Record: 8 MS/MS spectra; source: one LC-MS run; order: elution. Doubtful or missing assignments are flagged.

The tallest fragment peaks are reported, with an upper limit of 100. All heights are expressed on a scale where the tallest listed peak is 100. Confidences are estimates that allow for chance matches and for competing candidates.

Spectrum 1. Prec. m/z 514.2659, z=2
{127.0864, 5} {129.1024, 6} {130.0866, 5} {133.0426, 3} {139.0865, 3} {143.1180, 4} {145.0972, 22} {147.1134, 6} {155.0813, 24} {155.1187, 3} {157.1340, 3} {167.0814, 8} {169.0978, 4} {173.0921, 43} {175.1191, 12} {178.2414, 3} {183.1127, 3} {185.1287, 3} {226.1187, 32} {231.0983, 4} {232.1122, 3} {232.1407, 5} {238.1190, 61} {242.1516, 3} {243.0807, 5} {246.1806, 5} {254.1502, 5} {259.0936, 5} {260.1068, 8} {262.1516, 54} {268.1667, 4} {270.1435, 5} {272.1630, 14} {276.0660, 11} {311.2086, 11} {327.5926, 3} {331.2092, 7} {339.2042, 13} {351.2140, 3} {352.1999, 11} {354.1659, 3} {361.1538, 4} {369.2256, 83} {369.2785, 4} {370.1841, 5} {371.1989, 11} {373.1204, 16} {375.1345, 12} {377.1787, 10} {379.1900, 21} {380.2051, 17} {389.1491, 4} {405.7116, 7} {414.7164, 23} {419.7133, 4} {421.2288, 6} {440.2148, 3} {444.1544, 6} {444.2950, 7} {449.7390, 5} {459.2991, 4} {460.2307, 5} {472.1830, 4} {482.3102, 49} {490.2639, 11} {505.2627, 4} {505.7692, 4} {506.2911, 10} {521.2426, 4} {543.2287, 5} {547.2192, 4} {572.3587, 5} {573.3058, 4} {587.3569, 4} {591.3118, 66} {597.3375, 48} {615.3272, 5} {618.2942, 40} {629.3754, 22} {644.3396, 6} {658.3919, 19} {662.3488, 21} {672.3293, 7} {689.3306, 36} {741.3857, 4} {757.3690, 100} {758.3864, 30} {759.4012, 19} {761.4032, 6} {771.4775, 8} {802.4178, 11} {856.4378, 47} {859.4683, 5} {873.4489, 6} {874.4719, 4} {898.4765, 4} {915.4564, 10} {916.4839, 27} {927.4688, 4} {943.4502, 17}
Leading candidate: [+26.0157]-AGAIAPC[+57.0215]DVK (confidence 80%)
Identified fragments: 856.4378 (y8-NH3+), 618.2942 (y5+), 689.3306 (y6+), 226.1187 (b3+), 155.0813 (b2+), 339.2042 (b4+), 802.4178 (y7+), 311.2086 (a4+), 129.1024 (y1-H2O+), 147.1134 (y1+), 873.4489 (y8+), 127.0864 (a2+), 246.1806 (y2+), 130.0866 (y1-NH3+), 521.2426 (y4+), 505.7692 (precursor-H2O++ M+1), 505.2627 (precursor-H2O++), 133.0426 (C(cam) immonium)

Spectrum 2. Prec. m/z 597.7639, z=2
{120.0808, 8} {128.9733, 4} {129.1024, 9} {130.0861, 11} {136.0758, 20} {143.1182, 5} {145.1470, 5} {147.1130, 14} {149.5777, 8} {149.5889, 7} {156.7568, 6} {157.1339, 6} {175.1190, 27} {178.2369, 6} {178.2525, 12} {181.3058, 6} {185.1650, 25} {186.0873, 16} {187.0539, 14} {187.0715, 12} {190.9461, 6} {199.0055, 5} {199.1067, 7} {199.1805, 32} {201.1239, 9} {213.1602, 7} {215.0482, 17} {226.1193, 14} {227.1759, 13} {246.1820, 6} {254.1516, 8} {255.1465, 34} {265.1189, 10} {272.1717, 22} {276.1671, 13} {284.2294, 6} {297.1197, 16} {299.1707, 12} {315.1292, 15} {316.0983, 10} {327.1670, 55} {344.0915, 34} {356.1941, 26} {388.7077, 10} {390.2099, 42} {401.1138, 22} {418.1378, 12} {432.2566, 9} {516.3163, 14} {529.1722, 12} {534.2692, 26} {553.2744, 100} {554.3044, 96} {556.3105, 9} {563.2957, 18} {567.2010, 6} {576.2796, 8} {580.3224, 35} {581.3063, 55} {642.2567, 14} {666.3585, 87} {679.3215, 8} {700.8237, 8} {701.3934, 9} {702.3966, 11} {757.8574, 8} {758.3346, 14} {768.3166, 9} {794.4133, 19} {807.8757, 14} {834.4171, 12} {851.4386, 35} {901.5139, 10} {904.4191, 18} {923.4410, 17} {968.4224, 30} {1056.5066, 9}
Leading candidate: C[+39.9949]AEGQLYNTR (confidence 75%)
Identified fragments: 553.2744 (y4+), 666.3585 (y5+), 390.2099 (y3+), 851.4386 (y7+), 344.0915 (b3+), 175.1190 (y1+), 401.1138 (b4+), 136.0758 (Y immonium), 794.4133 (y6+), 215.0482 (b2+), 297.1197 (internal-EGQ-H2O), 315.1292 (internal-EGQ), 642.2567 (b6+), 187.0539 (a2+), 276.1671 (y2+), 299.1707 (internal-GQL), 834.4171 (y7-NH3+), 529.1722 (b5+), 316.0983 (a3+), 388.7077 (y6-H2O++)

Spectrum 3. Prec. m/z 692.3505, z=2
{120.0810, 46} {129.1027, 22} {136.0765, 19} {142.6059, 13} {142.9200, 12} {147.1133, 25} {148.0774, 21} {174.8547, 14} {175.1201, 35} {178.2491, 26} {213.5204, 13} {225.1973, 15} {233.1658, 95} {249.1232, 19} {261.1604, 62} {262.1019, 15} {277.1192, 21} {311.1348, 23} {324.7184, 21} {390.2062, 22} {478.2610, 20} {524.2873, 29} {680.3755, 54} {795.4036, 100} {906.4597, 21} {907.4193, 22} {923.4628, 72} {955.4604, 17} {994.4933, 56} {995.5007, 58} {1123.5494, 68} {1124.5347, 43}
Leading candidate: LFEAQN[+0.9840]GVYSVR (confidence 99%)
Species: Caenorhabditis elegans
Identified fragments: 795.4036 (y7+), 233.1658 (a2+), 923.4628 (y8+), 1123.5494 (y10+), 261.1604 (b2+), 995.5007 (y9+ M+1), 994.4933 (y9+), 680.3755 (y6+), 120.0810 (F immonium), 175.1201 (y1+), 524.2873 (y4+), 390.2062 (b3+), 277.1192 (internal-FE), 136.0765 (Y immonium), 249.1232 (internal-FE-CO)

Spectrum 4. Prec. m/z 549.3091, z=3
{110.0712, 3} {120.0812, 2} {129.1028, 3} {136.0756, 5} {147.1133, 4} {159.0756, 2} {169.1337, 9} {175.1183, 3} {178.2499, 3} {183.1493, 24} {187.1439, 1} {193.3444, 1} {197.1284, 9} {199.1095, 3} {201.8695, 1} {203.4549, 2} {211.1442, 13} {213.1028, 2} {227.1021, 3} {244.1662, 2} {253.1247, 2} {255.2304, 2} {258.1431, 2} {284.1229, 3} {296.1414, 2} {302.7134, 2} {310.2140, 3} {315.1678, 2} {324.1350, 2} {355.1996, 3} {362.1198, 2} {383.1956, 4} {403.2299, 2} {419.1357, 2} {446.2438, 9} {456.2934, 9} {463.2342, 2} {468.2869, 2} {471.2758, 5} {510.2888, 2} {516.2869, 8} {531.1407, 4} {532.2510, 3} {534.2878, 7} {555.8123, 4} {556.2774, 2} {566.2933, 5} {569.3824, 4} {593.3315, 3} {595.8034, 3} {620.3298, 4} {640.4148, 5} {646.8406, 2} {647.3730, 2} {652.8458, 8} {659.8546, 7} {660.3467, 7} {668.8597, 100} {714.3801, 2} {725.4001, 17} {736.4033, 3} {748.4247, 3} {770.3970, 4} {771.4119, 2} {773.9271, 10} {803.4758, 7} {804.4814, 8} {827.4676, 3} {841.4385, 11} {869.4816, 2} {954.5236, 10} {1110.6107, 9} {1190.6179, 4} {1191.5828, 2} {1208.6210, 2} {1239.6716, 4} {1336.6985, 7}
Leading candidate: not identified

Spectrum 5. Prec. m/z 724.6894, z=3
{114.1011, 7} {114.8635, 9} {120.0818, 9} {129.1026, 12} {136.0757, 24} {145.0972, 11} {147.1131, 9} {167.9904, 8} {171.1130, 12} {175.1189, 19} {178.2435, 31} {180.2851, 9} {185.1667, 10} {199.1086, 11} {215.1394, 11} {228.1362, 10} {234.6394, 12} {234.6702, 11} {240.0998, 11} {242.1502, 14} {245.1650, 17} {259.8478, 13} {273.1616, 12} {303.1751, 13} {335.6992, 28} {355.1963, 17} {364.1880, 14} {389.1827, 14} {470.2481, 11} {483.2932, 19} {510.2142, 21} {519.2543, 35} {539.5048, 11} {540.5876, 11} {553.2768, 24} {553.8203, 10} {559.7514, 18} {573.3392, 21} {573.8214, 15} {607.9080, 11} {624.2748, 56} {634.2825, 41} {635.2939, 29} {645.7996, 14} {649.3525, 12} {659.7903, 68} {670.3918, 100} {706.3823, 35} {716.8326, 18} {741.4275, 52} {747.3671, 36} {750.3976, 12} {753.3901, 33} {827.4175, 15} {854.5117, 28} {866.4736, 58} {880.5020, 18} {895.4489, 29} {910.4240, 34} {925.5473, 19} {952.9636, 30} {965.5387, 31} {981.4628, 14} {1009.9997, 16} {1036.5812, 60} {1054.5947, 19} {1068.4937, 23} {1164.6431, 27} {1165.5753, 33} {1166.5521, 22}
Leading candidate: TASLYLIDEPSAYLDSEQR as its M+1 isotope (confidence 99%)
Species: Caenorhabditis elegans
Identified fragments: 634.2825 (y5+), 747.3671 (y6+), 519.2543 (y4+), 910.4240 (y7+), 136.0757 (Y immonium), 1068.4937 (y9+), 175.1189 (y1+), 355.1963 (b4-H2O+), 981.4628 (y8+), 303.1751 (y2+), 649.3525 (b6+), 145.0972 (a2+)

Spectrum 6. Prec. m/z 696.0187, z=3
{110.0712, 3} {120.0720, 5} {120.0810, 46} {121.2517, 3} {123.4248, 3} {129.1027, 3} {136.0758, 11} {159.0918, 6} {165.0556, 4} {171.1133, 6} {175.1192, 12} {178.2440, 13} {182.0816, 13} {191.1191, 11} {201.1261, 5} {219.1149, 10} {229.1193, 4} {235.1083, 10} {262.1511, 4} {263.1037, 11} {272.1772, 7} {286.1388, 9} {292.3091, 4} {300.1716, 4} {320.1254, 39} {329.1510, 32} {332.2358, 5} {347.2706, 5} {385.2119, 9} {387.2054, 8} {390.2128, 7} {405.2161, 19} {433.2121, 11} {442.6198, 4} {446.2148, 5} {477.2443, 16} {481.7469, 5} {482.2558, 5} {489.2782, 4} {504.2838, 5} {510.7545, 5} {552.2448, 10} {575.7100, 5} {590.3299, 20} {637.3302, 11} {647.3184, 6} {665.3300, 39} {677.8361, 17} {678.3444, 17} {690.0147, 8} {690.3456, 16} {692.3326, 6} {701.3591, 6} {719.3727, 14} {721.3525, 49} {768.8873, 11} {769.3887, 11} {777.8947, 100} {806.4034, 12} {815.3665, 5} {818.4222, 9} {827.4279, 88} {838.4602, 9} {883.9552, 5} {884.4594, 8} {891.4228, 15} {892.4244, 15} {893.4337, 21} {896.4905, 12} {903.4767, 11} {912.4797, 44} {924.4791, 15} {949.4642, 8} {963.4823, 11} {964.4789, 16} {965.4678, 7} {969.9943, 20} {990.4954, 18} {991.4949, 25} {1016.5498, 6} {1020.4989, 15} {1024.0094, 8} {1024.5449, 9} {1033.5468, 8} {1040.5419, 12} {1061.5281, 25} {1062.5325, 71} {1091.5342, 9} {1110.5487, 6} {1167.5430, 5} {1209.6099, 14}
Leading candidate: no reliable match

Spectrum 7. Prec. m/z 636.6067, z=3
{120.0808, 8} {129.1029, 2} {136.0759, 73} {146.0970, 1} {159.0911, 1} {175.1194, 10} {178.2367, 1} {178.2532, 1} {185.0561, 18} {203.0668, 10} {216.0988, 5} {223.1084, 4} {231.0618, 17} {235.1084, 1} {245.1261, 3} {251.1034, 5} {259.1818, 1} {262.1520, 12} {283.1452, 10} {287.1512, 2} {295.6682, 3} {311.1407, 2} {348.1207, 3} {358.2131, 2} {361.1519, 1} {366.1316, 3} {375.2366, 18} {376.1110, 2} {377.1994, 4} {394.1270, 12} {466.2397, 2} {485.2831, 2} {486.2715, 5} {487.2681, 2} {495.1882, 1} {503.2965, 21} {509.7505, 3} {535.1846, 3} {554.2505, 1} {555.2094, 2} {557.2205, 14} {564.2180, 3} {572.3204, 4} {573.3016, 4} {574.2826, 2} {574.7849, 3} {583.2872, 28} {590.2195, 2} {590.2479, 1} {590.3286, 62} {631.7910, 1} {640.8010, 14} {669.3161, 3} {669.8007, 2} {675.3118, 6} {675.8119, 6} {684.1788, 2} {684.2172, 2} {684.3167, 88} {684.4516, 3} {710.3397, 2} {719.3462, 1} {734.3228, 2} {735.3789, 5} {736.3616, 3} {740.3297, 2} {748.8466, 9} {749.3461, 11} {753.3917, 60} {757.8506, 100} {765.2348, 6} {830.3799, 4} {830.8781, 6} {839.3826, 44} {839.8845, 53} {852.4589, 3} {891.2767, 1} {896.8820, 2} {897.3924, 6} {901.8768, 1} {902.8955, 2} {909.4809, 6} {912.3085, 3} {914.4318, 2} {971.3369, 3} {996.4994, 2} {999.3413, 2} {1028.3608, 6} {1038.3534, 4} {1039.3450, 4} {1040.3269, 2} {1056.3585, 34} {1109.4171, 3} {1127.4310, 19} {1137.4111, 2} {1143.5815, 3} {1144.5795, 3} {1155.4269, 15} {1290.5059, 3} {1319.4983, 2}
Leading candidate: no peptide assigned

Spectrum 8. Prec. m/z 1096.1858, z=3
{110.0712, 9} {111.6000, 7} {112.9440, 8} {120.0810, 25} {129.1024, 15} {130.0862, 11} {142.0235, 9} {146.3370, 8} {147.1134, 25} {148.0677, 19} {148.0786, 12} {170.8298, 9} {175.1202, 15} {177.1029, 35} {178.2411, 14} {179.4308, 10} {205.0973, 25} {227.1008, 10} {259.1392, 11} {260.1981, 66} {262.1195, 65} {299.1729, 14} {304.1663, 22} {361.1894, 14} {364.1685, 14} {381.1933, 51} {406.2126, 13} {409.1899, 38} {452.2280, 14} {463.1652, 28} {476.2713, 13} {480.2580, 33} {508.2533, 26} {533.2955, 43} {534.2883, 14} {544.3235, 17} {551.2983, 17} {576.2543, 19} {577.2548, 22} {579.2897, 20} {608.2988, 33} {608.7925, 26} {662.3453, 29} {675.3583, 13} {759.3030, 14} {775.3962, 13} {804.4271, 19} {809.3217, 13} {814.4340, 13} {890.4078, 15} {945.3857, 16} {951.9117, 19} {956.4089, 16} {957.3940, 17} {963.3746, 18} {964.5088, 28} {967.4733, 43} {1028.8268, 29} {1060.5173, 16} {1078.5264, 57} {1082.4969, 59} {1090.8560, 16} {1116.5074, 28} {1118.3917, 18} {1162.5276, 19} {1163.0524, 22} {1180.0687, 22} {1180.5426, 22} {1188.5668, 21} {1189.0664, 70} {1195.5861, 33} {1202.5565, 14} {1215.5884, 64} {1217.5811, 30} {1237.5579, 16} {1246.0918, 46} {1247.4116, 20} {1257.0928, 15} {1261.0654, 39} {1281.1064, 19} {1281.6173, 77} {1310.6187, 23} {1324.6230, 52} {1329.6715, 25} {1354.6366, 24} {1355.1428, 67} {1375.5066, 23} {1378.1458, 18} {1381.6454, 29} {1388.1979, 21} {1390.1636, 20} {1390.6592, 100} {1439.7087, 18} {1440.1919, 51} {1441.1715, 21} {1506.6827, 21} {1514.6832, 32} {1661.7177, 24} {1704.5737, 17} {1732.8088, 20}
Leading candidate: GFGFVAFANPEEAETAVQALHDSTIEGTDLK plus a sodium ion in place of a proton (+21.982 Da), site not determined (confidence 90%)
Identified fragments: 1355.1428 (y25++ M+1), 260.1981 (y2+), 262.1195 (b3+), 1215.5884 (y11+), 1078.5264 (y10+), 381.1933 (a4+), 533.2955 (y5+), 409.1899 (b4+), 177.1029 (a2+), 608.2988 (y11++), 662.3453 (y6+), 1381.6454 (y26-NH3++), 508.2533 (b5+), 205.0973 (b2+), 147.1134 (y1+), 120.0810 (F immonium), 1354.6366 (y25++), 1180.0687 (y22-NH3++), 304.1663 (internal-GFV), 1188.5668 (y22++), 579.2897 (b6+), 1390.1636 (y26++), 1162.5276 (b22++), 1281.1064 (y24++), 1439.7087 (y27++), 551.2983 (a6+), 1060.5173 (y10-H2O+), 129.1024 (y1-H2O+), 299.1729 (internal-AVQ), 476.2713 (y4+), 130.0862 (y1-NH3+), 110.0712 (H immonium)

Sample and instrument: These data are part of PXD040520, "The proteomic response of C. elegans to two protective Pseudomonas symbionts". Organism: Caenorhabditis elegans. The peptides result from digestion with trypsin. Instrument and fragmentation method: Orbitrap Fusion Lumos, HCD.